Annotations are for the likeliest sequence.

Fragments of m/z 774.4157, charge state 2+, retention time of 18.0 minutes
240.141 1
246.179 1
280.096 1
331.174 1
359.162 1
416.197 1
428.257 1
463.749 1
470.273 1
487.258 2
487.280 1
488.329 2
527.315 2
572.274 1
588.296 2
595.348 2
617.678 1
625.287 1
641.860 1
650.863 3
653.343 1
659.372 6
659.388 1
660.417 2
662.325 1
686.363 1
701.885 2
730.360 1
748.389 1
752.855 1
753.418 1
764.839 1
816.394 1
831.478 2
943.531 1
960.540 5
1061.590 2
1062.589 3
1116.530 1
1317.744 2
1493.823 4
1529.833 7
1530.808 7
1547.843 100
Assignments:
m/z 359.162: b3
m/z 487.258: b4
m/z 595.348: y10^2+
m/z 650.863: y11-NH3^2+
m/z 659.372: y11^2+
m/z 960.540: y8
m/z 1061.590: y9
m/z 1317.744: y11
m/z 1547.843: precursor
Hits:
1) TEQKTEGFNRLPK (very likely)
Mods: none | Elemental formula: C67H110N20O22 | Calculated mass: 1546.8104 Da | Error: +4.2 ppm | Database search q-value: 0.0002 | Protein: Small ribosomal subunit protein uS2c (rps2, P56797) | Position in protein: 123-135 | Species: Arabidopsis thaliana | Residues the ladder does not order: T1-E2, E6-K13

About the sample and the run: Organism(s): Arabidopsis thaliana. The proteins underwent trypsin digestion. Spectra from timsTOF Pro, fragmentation method CID.